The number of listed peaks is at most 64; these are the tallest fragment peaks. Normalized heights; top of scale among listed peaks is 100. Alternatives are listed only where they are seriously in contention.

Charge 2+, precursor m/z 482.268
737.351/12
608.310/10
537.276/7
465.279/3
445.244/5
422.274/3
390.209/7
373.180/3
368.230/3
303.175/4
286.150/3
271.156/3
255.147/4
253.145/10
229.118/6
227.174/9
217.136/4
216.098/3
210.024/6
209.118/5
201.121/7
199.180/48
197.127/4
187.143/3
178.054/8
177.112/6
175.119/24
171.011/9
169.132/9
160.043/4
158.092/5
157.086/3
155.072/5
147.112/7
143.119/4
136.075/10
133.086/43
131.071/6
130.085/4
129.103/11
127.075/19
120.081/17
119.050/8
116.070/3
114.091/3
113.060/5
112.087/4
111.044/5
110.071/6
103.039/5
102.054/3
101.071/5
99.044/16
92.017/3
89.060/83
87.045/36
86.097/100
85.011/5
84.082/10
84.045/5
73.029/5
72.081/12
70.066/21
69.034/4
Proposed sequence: LIEAFSQR
ID confidence: 99%
PTMs: none; Share of listed intensity explained: 37%; Bonds covered: 6 of 7; Residues the ladder does not order: none
Fragment ions:
* 84.045 = immonium E-H2O
* 86.097 = immonium L/I
* 101.071 = immonium Q
* 102.054 = immonium E
* 112.087 = immonium R-NH3
* 120.081 = immonium F
* 158.092 = y1-NH3+
* 175.119 = y1+
* 199.180 = a2+
* 227.174 = b2+
* 286.150 = y2-NH3+
* 303.175 = y2+
* 373.180 = y3-NH3+
* 390.209 = y3+
* 537.276 = y4+
* 608.310 = y5+
* 737.351 = y6+

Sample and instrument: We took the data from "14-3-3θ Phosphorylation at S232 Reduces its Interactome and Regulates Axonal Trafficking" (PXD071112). Organism(s): Mus musculus. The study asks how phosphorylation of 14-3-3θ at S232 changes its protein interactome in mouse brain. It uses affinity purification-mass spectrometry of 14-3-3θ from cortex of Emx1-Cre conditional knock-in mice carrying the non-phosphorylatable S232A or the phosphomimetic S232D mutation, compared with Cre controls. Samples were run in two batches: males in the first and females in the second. Experimental condition: material: cerebral cortex; genotype: Cre control; sex: female; time: 3 months of age; extract: anti-14-3-3θ immunoprecipitation. The digestion used trypsin. Mass spectrometer: LTQ Orbitrap Velos. Fragmentation method: HCD.